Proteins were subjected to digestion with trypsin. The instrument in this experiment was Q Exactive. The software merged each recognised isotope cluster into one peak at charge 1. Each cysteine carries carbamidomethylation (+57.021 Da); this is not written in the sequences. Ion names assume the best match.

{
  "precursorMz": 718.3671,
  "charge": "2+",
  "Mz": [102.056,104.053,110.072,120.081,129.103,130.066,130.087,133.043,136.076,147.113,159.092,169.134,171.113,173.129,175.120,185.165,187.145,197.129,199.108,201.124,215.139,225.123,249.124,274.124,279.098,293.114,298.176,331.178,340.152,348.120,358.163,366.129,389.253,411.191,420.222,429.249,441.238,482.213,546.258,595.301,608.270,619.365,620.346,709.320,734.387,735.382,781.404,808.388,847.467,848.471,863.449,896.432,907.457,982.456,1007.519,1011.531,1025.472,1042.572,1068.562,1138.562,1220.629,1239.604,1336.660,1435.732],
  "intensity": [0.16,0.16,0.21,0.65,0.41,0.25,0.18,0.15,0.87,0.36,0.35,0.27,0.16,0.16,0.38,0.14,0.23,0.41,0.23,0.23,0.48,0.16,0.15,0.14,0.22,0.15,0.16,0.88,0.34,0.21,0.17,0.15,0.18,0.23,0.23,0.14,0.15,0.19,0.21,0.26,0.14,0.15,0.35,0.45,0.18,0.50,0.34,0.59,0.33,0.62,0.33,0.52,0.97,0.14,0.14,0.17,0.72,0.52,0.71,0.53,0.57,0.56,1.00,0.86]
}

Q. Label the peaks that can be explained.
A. 175.120 -> y1 | 595.301 -> y4 | 781.404 -> y6 | 896.432 -> y7 | 1025.472 -> y8 | 1138.562 -> y9 | 1239.604 -> y10 | 1336.660 -> y11 | 197.129 -> b2 | 298.176 -> b3 | 169.134 -> a2 | 1435.732 -> prec | 340.152 -> int(LED-H2O) | 358.163 -> int(LED) | 441.238 -> int(PTLE) | 102.056 -> immonium E | 120.081 -> immonium F | 133.043 -> immonium C(cam)

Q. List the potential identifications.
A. {"VPTLEDSVLFCR": "firm"}

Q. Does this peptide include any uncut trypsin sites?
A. Count: 0.

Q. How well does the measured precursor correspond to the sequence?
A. Calculation gives m/z 718.3661, hence an error of +1.4 ppm.

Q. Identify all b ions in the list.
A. b2 and b3.

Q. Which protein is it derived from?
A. GP-PDE domain-containing protein (Tb08.11J15.720, Q57YK9), residues 124 to 135.